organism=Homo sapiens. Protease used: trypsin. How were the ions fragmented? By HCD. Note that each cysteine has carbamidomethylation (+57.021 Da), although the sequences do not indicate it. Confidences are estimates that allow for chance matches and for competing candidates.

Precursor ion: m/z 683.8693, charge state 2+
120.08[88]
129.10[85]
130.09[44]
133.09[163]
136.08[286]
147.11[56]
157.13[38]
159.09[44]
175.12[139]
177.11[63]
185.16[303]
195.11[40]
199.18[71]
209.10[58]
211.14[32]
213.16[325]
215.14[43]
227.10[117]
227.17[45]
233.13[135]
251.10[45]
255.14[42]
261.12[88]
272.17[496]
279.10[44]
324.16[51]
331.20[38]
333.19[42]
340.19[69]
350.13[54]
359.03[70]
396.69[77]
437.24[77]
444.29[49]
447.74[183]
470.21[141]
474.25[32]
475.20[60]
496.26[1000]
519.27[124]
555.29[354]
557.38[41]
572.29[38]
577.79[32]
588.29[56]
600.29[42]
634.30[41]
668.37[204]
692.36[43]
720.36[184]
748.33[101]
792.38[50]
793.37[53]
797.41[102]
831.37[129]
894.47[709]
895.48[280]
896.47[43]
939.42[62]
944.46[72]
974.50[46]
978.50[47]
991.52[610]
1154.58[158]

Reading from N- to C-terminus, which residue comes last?
It is arginine (R).

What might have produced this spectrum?
IVYPPQ(+0.98)LPGEPR, 99%

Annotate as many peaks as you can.
136.08: immonium Y, 175.12: y1, 185.16: a2, 195.11: int(PP), 211.14: int(LP), 213.16: b2, 227.10: int(PQ(+0.98)), 233.13: int(YP-28), 255.14: y2-17, 261.12: int(YP), 272.17: y2, 324.16: int(PPQ(+0.98)), 340.19: int(PQ(+0.98)L), 437.24: int(PPQ(+0.98)L), 447.74: y8^2+, 496.26: y9^2+, 555.29: y5, 577.79: y10^2+, 668.37: y6, 797.41: y7, 894.47: y8, 974.50: y9-17, 991.52: y9, 1154.58: y10

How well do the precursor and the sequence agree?
A theoretical m/z of 683.8719 puts the error at -3.8 ppm.